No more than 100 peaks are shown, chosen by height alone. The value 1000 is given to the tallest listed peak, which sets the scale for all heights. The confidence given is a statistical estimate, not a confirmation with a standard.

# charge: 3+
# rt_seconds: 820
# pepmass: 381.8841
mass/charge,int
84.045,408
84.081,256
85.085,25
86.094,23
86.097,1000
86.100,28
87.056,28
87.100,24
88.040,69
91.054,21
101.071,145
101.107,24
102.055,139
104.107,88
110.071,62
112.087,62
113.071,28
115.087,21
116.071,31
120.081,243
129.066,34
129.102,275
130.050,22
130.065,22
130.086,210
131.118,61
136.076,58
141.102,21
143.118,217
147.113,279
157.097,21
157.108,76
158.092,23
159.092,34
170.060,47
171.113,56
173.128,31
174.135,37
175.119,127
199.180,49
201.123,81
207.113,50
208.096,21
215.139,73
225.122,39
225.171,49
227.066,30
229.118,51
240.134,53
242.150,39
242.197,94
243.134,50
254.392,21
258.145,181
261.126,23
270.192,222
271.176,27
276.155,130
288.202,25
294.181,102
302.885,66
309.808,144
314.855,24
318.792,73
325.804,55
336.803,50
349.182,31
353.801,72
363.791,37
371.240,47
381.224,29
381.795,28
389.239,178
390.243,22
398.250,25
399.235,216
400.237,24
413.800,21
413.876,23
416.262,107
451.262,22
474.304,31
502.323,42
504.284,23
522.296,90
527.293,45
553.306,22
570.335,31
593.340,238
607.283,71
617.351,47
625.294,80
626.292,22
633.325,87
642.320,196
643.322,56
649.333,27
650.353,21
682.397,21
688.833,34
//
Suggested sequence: RIEQDLLEK
Match confidence: 99%
Modified residues: none
Explained intensity: 55%
Cleavages seen: 7 of 8
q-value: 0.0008
Organism: Mus musculus
Observed mass: 1142.630 Da
Residues the ladder does not order: R1-I2
What each peak is: imm E-H2O at 84.045 | imm K-NH3 at 84.081 | imm K-NH3 M+1 at 85.085 | imm L/I at 86.097 | imm L/I M+1 at 87.100 | imm D at 88.040 | imm Q at 101.071 | imm K at 101.107 | imm E at 102.055 | imm R-NH3 at 112.087 | y1-H2O at 129.102 | y1-NH3 at 130.086 | y1 at 147.113 | a2 at 242.197 | y2-H2O at 258.145 | b2 at 270.192 | y2 at 276.155 | a3 at 371.240 | y3 at 389.239 | y3 M+1 at 390.243 | b3 at 399.235 | b3 M+1 at 400.237 | y4 at 502.323 | b4 at 527.293 | y5 at 617.351 | b5-NH3 at 625.294 | b5-NH3 M+1 at 626.292 | b5 at 642.320 | b5 M+1 at 643.322

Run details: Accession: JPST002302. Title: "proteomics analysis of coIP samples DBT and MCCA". In terms of species, the sample is from Mus musculus. Heart lysates in RIPA buffer immunoprecipitated with anti-DBT, anti-MCCA or IgG on protein G beads; tryptic peptides analysed label-free by nanoLC C18 on Q Exactive HF, positive ESI, data-dependent acquisition. Sample details: genotype: wild type; treatment: IgG control pull-down. Protein digestion was performed with trypsin. Fragmentation type: HCD.